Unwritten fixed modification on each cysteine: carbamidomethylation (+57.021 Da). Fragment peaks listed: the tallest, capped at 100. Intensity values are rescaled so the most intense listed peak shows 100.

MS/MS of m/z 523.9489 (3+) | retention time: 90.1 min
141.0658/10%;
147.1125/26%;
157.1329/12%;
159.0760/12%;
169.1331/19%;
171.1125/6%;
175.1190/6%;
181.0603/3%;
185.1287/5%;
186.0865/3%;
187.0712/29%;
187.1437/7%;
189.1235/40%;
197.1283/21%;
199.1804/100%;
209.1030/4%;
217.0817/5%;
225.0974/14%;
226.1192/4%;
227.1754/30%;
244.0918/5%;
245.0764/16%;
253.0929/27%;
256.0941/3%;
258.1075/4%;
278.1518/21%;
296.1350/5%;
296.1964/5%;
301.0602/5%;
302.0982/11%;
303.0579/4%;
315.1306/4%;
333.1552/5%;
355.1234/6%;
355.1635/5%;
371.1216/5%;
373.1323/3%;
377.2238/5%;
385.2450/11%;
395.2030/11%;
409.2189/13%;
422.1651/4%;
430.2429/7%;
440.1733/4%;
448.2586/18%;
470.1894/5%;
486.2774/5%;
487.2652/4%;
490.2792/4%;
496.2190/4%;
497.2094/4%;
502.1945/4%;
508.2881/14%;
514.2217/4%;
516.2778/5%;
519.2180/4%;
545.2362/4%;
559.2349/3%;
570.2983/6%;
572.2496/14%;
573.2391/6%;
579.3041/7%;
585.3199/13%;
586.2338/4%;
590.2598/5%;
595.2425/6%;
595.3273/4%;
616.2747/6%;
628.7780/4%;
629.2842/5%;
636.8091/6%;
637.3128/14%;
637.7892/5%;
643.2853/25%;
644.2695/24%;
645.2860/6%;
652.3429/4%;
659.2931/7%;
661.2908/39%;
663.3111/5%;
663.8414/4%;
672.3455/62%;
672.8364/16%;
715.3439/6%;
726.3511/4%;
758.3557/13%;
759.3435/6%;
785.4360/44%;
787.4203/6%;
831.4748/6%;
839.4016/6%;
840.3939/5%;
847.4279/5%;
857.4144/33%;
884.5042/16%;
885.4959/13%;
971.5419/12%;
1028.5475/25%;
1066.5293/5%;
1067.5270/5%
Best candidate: IIADEGSVLSHAVMK (confident)
PTMs: none
Molecular formula: C68H116N18O22S
Error: +1.0 ppm
Explained intensity: 38%
Protein: GNAT family N-acetyltransferase (B9G79_15460, A0A1Z3NBL3)
Location: 49-63
Marked peaks: 199.1804 a2, 672.3455 y6, 785.4360 y7, 227.1754 b2, 147.1125 y1, 1028.5475 y10, 278.1518 y2, 448.2586 y4, 884.5042 y8, 409.2189 int LSHA, 585.3199 y5, 971.5419 y9, 302.0982 int DEG, 395.2030 int SHAV, 579.3041 y11++, 636.8091 y12++, 570.2983 y11-H2O++, 377.2238 y3, 296.1350 int SHA, 486.2774 y9++

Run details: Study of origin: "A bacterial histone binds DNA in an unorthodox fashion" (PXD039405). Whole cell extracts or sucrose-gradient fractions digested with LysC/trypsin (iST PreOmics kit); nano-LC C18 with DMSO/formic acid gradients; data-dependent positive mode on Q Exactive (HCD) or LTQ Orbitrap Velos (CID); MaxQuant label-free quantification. The enzyme used for digestion was trypsin. The technique used to fragment the peptides was HCD.